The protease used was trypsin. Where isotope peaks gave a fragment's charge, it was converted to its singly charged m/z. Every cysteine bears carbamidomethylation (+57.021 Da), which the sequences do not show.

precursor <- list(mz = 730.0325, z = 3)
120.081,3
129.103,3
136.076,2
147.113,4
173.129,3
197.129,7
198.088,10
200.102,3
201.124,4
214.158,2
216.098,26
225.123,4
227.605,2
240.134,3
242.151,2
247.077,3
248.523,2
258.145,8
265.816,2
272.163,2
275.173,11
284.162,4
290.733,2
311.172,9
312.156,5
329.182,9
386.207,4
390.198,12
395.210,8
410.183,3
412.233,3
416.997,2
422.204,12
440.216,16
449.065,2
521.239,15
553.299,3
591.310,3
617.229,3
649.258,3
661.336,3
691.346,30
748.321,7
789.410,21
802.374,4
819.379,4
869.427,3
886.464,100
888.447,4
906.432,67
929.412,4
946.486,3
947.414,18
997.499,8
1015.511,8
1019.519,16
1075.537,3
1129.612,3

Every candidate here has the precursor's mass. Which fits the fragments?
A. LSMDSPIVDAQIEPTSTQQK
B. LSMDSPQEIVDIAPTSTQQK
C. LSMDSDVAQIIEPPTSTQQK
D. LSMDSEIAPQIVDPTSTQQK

The peptide is LSMDSDVAQIIEPPTSTQQK (C). Matched b and y ions by option: 6 for A, 6 for B, 11 for C and 6 for D.

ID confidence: high
What each peak is: 147.11 is y1 +K, 275.17 is y2 +Q, 591.31 is y5 +STQ, 789.41 is y7 +PT, 395.21 is y7^2+, 886.46 is y8 +P, 1015.51 is y9 +E, 201.12 is b2 +LS, 649.26 is b6, 748.32 is b7 +V, 947.41 is b9 +AQ, 129.10 is y1-18, 258.15 is y2-17, 386.21 is y3-17, 997.50 is y9-18, 929.41 is b9-18, 173.13 is a2, 200.10 is int(AQ), 242.15 is int(QI), 247.08 is int(MD)